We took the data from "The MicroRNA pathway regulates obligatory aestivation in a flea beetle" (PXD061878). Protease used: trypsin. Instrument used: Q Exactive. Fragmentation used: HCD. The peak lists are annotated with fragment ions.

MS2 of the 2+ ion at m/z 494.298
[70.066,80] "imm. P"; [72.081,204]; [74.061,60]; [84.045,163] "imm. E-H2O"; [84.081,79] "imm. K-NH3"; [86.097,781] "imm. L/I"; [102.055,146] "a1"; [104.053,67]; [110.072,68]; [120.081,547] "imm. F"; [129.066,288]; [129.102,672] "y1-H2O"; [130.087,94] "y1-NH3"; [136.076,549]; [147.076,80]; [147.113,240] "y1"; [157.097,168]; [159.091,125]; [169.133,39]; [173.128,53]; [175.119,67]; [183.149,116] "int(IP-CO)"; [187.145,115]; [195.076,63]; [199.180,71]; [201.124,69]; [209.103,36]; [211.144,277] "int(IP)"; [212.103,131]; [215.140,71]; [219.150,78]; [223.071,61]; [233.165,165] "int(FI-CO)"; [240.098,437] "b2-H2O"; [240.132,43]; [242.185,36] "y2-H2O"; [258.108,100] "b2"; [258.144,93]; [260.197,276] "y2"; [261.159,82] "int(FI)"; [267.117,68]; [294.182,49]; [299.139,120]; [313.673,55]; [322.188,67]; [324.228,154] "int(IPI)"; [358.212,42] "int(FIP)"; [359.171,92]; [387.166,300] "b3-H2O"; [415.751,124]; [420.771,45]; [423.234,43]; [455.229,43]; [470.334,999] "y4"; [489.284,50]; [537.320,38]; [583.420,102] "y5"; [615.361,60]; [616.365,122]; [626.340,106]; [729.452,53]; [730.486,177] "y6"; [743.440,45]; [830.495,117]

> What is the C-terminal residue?
K, lysine.

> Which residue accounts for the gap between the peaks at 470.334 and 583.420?
A residue mass of 113.084, that of leucine or isoleucine (L/I), matches the observed gap of 113.086.

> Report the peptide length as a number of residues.
A total of 8 residues.

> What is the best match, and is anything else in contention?
#1 EQFIPIIK (99%)

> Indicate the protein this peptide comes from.
NAD(P)H-hydrate epimerase (PSYICH_LOCUS5399, A0A9P0CRE9), residues 161 to 168.

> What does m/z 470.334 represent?
m/z 470.334, ion y4, the last 4 residues (PIIK), charge 1+.

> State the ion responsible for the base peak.
That peak, m/z 470.334, is y4: the last 4 residues (PIIK), charge 1+.